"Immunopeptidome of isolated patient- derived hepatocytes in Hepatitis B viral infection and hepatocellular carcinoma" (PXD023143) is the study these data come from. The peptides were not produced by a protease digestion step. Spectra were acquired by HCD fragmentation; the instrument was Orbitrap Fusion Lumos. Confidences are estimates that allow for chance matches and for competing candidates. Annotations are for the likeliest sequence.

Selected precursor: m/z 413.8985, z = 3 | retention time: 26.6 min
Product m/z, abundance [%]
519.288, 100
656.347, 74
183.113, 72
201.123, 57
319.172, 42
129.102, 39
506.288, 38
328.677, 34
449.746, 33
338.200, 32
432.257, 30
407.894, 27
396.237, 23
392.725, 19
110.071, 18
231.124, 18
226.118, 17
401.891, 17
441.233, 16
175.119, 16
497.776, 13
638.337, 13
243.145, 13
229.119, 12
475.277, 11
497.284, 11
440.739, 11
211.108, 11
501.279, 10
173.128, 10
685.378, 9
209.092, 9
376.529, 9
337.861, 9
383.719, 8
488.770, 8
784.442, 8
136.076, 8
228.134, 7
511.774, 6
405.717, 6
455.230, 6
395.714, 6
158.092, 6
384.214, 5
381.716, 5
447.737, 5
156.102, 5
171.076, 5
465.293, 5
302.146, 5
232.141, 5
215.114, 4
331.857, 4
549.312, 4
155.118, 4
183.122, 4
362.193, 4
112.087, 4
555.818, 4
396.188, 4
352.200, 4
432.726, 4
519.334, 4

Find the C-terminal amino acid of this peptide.
The residue is arginine (R).

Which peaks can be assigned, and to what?
y1+ = 175.12, y2+ = 232.14, y3+ = 319.17, y4+ = 432.26, y5+ = 519.29, y6+ = 656.35, y6++ = 328.68, y7+ = 784.44, y7++ = 392.73, y8++ = 449.75, y9++ = 506.29, y9+++ = 337.86, y10++ = 555.82, b2+ = 229.12, y1-NH3+ = 158.09, y2-NH3+ = 215.11, y3-NH3+ = 302.15, y5-H2O+ = 501.28, y6-H2O+ = 638.34, y7-H2O++ = 383.72, y7-NH3++ = 384.21, y8-H2O++ = 440.74, y8-NH3++ = 441.23, y9-H2O++ = 497.28, y9-NH3++ = 497.78, b2-H2O+ = 211.11, b6-H2O++ = 352.20, b7-H2O++ = 395.71, a2+ = 201.12, precursor-H2O+++ = 407.89, int(LN) = 228.13, int(NK) = 243.15, Imm-H = 110.07, Imm-R-NH3 = 112.09

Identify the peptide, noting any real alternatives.
1) EVLNKHSLSGR [0.99]